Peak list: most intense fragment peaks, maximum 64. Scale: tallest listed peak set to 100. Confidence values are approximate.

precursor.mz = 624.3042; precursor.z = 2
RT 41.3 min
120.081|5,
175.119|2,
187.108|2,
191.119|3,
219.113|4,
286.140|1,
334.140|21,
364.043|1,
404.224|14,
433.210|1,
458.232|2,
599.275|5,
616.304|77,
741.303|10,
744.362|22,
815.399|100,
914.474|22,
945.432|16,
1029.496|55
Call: FADVAQPDQTR
ID confidence: 99%
Monoisotopic mass: 1246.5942 Da
Error: -0.3 ppm
Explained intensity: 91%
Cleavages seen: 7 of 10
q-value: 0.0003
Observed mass: 1246.594 Da
Termini: one end was not made by the enzyme
Stretches of unproven order: F1-A2, P7-D8, Q9-T10
Fragment annotation:
- 120.08: imm. F
- 175.12: y1
- 191.12: a2
- 219.11: b2
- 286.14: internal ADV
- 334.14: b3
- 404.22: y3
- 433.21: b4
- 599.28: y5-NH3
- 616.30: y5
- 744.36: y6
- 815.40: y7
- 914.47: y8
- 1029.50: y9

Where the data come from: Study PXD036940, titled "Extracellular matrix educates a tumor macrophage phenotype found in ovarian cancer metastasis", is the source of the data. This one is from Homo sapiens. Sample conditions: clinical group: ovarian cancer metastasis; extract: ECM enrichment, urea solubilization, trypsin digest. Proteolytic enzyme: trypsin. Data acquired on Q Exactive.